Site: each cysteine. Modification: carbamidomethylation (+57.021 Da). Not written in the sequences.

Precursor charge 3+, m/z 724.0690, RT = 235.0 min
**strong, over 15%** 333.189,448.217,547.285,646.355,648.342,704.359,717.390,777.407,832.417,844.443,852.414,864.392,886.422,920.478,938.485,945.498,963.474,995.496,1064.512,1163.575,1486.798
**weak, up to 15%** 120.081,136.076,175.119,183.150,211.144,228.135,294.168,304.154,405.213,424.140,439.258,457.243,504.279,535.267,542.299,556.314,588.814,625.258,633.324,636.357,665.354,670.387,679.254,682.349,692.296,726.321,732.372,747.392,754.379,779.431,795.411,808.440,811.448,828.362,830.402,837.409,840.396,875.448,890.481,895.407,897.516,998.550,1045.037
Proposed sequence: LNTQVKPLIW(diox)IDAVVDTGR
Confidence: 90%
Modifications: dioxidation on W10
Formula: C97H160N26O30
Mass error: +2.7 ppm
Bond coverage: 13 of 18
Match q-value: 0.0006
From protein: Mu1 adaptin (BN1205_083530, A0A0F7V451)
Protein's organism: Toxoplasma gondii
Observed mass: 2169.185 Da
Order not fixed by the main ion series: L1-N2, T3-Q4, P7-I9, T17-G18
Peak assignments: y1 175.119 | internal PL-CO 183.150 | internal PL 211.144 | b2 228.135 | y3 333.189 | y4 448.217 | b4 457.243 | internal PLIW(diox) 542.299 | y5 547.285 | b5 556.314 | y6 646.355 | y7 717.390 | y8 832.417 | y9 945.498 | b18^2+ 998.550 | y10 1163.575 | y13 1486.798

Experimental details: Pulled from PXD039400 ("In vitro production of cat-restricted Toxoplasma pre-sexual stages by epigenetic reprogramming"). Species listed for the study: Homo sapiens and Toxoplasma gondii RH. Proteins were proteolysed with trypsin. MS used: Q Exactive HF.